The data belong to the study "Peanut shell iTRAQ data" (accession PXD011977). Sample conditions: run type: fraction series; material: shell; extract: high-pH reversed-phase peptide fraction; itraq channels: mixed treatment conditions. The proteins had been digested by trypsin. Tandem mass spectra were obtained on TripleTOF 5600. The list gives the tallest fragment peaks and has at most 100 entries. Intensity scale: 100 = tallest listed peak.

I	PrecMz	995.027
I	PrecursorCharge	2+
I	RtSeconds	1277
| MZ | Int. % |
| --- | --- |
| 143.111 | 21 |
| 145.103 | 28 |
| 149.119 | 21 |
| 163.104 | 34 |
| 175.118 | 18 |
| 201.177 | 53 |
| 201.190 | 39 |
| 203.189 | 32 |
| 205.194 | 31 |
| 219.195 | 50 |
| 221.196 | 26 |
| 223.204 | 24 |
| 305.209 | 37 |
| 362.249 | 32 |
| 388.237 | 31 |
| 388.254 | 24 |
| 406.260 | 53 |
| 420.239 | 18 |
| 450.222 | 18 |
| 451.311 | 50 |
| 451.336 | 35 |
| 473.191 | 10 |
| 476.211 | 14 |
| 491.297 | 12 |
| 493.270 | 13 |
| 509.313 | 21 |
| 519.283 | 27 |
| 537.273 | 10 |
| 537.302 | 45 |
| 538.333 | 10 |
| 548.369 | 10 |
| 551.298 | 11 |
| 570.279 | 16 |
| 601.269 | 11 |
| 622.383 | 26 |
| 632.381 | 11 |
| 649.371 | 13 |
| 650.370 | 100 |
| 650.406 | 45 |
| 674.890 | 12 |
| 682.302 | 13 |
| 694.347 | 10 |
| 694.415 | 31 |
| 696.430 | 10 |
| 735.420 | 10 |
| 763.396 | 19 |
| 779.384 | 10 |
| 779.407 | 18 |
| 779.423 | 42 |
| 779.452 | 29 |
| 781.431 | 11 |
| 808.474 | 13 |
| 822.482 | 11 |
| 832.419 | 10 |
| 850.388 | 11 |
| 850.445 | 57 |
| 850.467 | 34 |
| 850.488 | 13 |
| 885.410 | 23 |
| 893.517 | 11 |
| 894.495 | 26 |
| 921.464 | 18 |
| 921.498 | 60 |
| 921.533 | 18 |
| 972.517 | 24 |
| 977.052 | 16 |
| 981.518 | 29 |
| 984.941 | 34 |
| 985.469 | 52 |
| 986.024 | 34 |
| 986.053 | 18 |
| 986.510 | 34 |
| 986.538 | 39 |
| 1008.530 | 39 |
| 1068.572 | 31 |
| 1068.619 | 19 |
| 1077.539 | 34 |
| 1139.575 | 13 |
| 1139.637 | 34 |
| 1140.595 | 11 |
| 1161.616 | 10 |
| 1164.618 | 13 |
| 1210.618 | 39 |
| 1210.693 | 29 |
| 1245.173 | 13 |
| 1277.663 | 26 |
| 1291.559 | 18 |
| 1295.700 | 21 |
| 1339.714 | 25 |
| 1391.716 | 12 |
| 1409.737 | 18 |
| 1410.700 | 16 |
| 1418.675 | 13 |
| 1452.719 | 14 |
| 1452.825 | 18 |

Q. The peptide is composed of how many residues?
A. It contains 13 residues.

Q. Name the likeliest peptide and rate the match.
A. [iTRAQ8plex]-TMIEAASSSLNEK[iTRAQ8plex] [99%]

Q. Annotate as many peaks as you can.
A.
mz,ion
451.311,y1
694.415,y3
894.495,y5
981.518,y6
491.297,y6++
1068.572,y7
1139.637,y8
1210.693,y9
1339.714,y10
1452.825,y11
406.260,b1
537.302,b2
650.370,b3
779.423,b4
850.467,b5
921.498,b6
1008.530,b7
1295.700,b10
1409.737,b11
519.283,b2-H2O
632.381,b3-H2O
1077.539,b8-H2O
1164.618,b9-H2O
1277.663,b10-H2O
1391.716,b11-H2O
509.313,a2
622.383,a3
822.482,a5
893.517,a6
986.024,prec-H2O++
986.538,prec-NH3++
305.209,cleaved tag
986.510,prec-H2O++ 13C

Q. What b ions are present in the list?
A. b1, b2, b3, b4, b5, b6, b7, b10 and b11.

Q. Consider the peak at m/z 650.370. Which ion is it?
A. The peak at m/z 650.370 is the ion b3, which here means the first 3 residues (TMI), charge 1+.

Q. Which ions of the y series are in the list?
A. y1, y3, y5, y6, y7, y8, y9, y10 and y11.